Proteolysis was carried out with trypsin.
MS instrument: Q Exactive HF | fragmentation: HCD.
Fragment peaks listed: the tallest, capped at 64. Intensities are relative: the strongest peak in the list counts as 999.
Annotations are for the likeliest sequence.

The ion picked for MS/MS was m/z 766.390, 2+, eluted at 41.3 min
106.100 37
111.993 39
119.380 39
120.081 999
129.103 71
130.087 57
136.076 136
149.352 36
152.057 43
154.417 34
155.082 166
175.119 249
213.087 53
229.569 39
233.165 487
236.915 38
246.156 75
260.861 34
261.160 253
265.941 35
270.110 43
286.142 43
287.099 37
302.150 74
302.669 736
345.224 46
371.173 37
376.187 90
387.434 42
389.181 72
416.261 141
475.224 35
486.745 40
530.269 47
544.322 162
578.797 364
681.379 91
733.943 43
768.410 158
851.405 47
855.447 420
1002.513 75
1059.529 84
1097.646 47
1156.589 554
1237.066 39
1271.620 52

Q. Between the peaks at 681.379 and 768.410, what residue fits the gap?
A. The distance between the peaks is 87.031, which fits the residue mass of serine (S), 87.032.

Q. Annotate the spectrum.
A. imm F at 120.081, PG internal at 155.082, y1 at 175.119, DP internal at 213.087, a2 at 233.165, y2 at 246.156, b2 at 261.160, DPG internal at 270.110, PGF internal at 302.150, y3 at 345.224, b3 at 376.187, PGFS internal at 389.181, y4 at 416.261, b5 at 530.269, y5 at 544.322, y11(2+) at 578.797, y6 at 681.379, y7 at 768.410, b8 at 851.405, y8 at 855.447, y9 at 1002.513, y10 at 1059.529, y11 at 1156.589, y12 at 1271.620

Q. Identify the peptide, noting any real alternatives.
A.
1) FLDPGFSSHQAVAR, 99%

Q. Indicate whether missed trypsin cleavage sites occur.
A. No missed cleavages.

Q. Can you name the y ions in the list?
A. y1, y2, y3, y4, y5, y6, y7, y8, y9, y10, y11 and y12.

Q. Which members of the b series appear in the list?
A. b2, b3, b5 and b8.